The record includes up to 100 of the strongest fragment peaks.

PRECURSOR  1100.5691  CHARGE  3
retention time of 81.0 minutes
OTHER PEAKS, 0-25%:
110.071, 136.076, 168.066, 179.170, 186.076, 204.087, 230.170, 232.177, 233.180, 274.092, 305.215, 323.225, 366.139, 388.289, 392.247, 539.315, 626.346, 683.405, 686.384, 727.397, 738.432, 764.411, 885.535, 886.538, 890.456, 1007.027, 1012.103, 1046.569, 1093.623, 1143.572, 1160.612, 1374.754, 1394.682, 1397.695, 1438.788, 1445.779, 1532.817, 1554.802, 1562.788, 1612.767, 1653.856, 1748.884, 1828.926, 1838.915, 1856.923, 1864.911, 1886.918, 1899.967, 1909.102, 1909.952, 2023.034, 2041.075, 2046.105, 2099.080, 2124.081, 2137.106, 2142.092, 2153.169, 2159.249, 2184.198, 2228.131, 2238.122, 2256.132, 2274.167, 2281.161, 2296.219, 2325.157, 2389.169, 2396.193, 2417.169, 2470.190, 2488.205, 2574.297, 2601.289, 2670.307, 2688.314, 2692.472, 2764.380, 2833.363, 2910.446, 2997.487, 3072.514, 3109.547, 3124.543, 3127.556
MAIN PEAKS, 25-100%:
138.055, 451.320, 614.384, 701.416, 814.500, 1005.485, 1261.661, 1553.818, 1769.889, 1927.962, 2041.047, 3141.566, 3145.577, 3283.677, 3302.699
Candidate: [+304.2071]-SFSTYDK[+304.2071]DTDSAITNC[+57.0215]ALSYK[+304.2071] - 99%
Formula: C126[13C]21H230N28[15N]6O48S
Theoretical neutral mass: 3298.6849 Da
Bond coverage: 12 of 20
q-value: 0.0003
Residues whose order the peaks leave open: K7-T9, D10-C16
Annotation: {"451.32": "y1", "614.38": "y2", "701.42": "y3", "814.50": "y4", "885.54": "y5", "392.25": "b1", "539.32": "b2", "626.35": "b3", "727.40": "b4", "890.46": "b5", "1005.49": "b6", "1653.86": "b9", "683.41": "y3-H2O", "2023.03": "b13-NH3", "2124.08": "b14-NH3", "2238.12": "b15-NH3", "764.41": "internal-DK[+304.2071]DT", "136.08": "immonium Y", "305.22": "whole tag"}

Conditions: The biological material was derived from Rattus norvegicus. Sample conditions: material: hippocampus; time: young adult (8 weeks old at start); tmt mix: ethanol gavage and water gavage rats; fraction: 6. Proteolytic enzyme: trypsin. MS/MS acquired on Q Exactive HF.